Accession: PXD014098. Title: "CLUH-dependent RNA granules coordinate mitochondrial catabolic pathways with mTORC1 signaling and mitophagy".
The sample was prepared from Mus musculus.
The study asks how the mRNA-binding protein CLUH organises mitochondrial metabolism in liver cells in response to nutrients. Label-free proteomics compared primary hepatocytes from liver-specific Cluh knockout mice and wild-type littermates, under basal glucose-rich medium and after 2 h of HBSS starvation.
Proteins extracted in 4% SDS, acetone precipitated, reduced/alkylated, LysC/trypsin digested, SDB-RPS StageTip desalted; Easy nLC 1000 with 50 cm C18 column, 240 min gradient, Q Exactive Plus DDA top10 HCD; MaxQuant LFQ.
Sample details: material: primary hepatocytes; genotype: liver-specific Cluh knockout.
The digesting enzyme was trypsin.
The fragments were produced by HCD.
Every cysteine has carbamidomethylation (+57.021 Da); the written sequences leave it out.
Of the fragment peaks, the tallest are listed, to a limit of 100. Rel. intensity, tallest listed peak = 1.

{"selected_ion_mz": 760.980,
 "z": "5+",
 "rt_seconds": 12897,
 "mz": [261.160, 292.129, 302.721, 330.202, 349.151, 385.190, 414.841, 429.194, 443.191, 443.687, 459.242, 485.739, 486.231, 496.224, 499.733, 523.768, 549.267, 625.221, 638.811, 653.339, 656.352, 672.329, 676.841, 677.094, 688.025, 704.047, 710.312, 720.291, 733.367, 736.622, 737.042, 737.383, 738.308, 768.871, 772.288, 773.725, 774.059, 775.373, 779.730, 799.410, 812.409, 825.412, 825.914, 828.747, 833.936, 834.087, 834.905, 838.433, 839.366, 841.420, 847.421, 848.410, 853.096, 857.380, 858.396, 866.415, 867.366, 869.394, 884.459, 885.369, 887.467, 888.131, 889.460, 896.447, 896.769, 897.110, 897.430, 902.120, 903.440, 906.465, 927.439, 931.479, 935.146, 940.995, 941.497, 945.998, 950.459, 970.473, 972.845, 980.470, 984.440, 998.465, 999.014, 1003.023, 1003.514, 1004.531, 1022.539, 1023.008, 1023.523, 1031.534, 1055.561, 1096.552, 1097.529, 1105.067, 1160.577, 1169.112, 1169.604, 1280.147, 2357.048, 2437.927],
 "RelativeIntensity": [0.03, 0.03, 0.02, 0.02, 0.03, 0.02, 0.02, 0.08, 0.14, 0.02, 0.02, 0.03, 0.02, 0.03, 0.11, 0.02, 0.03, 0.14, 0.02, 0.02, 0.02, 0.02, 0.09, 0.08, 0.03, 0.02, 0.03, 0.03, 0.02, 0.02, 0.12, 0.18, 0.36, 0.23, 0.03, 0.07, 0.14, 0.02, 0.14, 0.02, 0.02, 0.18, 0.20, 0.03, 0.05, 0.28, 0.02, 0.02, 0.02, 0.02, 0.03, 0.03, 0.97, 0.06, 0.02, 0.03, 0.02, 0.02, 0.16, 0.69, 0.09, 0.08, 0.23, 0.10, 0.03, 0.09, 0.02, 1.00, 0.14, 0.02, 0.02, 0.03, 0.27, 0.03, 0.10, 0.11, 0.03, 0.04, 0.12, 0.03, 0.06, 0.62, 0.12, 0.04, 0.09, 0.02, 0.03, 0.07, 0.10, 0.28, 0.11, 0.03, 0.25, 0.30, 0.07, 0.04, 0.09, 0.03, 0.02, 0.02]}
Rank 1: ADHGDEIFLVFGYQFGNIKLPYTEEEEQLSRR
ID confidence: confident, 99%
Competing matches: nothing close
Modifications: none | Monoisotopic mass: 3799.8482 Da | Bonds covered: 19 of 31 | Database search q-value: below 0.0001 | Measured neutral mass: 3799.864 Da | Residues whose order the peaks leave open: A1-E6, P21-Y22, T23-E24, Q28-R32
Peak annotations:
internal IF	261.160
internal YQ	292.129
y5++	330.202
internal GYQ	349.151
b8++	443.191
y7++	459.242
b9++	499.733
y8++	523.768
b10++	549.267
b6+	625.221
y10++	638.811
y17+++	688.025
a7+	710.312
b7-H2O+	720.291
y18+++	737.042
b7+	738.308
y12++	768.871
y19+++	779.730
y13++	825.412
y13++ isotope	825.914
y20+++	834.087
y21+++	853.096
a8+	857.380
b8-H2O+	867.366
b8+	885.369
y14++	889.460
y22+++	902.120
y23+++	935.146
y15++	945.998
y24+++	972.845
b9+	998.465
y16++	1003.023
y17-H2O++	1022.539
y17++	1031.534
y18-NH3++	1096.552
b10+	1097.529
y18++	1105.067
y19-NH3++	1160.577